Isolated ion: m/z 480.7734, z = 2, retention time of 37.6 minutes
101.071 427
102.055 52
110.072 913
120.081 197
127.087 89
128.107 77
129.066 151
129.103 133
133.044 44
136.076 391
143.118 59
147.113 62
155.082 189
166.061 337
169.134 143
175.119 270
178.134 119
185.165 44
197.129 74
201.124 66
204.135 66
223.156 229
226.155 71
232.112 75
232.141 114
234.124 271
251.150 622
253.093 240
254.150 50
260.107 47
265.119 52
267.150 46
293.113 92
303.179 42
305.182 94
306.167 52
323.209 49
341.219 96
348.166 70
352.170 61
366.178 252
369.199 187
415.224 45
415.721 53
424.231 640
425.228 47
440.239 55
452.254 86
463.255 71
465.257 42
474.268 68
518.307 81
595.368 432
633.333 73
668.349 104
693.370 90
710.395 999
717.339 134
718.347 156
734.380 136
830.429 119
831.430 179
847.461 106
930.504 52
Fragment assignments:
175.12 y1 +R
369.20 y3 +GH
595.37 y5 +LL
710.40 y6 +D
251.15 b2 +HL
366.18 b3 +D
352.17 y3-NH3
465.26 y4-NH3
693.37 y6-NH3
348.17 b3-H2O
223.16 a2
110.07 imm H
Rank 1: HLDLLGHR
Est. probability: 45%
Alternatives: HLLDLGHR (25%); LHLDLGHR (5%); something else (25%)
Two adjacent residues could be the other way round.
Observed mass: 959.532 Da

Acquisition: Digestion: trypsin. Peptides were fragmented with HCD and the spectra were recorded on Q Exactive HF.